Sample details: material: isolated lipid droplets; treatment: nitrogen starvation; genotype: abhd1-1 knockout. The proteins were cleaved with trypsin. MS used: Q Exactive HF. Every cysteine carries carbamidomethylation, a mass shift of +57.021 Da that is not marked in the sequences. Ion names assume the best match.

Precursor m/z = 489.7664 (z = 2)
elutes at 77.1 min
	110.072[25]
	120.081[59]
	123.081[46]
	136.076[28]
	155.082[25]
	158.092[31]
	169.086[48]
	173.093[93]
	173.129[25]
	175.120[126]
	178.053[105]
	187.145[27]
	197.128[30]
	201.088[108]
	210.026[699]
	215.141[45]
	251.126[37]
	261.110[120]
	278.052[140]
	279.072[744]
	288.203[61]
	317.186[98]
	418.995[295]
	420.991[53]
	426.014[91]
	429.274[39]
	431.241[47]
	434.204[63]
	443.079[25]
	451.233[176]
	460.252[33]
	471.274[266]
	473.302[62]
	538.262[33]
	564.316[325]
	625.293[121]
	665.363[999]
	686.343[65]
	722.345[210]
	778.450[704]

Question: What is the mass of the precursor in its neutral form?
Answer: With 1.00728 as the proton mass, (m/z − 1.00728) × 2 = 977.518 Da.

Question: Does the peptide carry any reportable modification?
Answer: No modifications to list.

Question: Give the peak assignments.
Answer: y1 +R at 175.120 | y3 +FE at 451.233 | y4 +I at 564.316 | y5 +T at 665.363 | y6 +I at 778.450 | b2 +AE at 201.088 | y1-17 at 158.092 | y3-17 at 434.204 | a2 at 173.093 | internal IT-28 at 187.145 | internal IT-18 at 197.128 | internal IT at 215.141 | imm. F at 120.081

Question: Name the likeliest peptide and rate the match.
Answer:
- AEITIFER 0.99